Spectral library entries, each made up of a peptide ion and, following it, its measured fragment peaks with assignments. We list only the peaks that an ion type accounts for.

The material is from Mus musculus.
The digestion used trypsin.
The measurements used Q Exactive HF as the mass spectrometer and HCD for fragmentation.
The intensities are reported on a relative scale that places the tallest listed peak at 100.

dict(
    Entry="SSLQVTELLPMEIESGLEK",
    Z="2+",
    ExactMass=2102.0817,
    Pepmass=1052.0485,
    peaks=[
    (129.102,13,"y1-H2O"),
    (173.128,6,"int(SL-CO)"),
    (175.071,6,"b2"),
    (183.113,8,"int(SL-H2O)"),
    (200.140,9,"int(QV-CO)"),
    (201.124,12,"int(SL)"),
    (215.139,5,"int(EL-CO)"),
    (225.123,7,"int(EL-H2O)"),
    (228.134,13,"int(QV)"),
    (231.098,9,"int(TE)"),
    (242.150,42,"int(LQ)"),
    (243.134,8,"int(EL)"),
    (258.145,8,"y2-H2O"),
    (270.145,42,"b3-H2O"),
    (276.155,7,"y2"),
    (288.155,12,"b3"),
    (311.172,11,"int(SLQ-H2O)"),
    (329.181,13,"int(SLQ)"),
    (341.219,5,"int(LQV)"),
    (344.180,10,"int(TEL)"),
    (358.142,25,"int(PME)"),
    (398.204,8,"b4-H2O"),
    (399.191,6,"b4-NH3"),
    (416.213,28,"b4"),
    (446.262,14,"y4"),
    (471.226,19,"int(LPME)"),
    (497.271,5,"b5-H2O"),
    (515.285,12,"b5"),
    (533.293,34,"y5"),
    (598.324,5,"b6-H2O"),
    (600.267,13,"int(PMEIE)"),
    (644.326,5,"y6-H2O"),
    (662.337,20,"y6"),
    (687.302,5,"int(PMEIES)"),
    (727.357,8,"b7-H2O"),
    (745.366,5,"b7"),
    (775.416,12,"y7"),
    (840.438,6,"b8-H2O"),
    (904.463,7,"y8"),
    (1114.545,5,"y10-H2O"),
    (1132.554,100,"y10"),
    (1245.645,23,"y11"),
    (1358.710,12,"y12"),
    (1487.773,7,"y13"),
    (1588.813,16,"y14")
]
)
ID confidence: high, 99%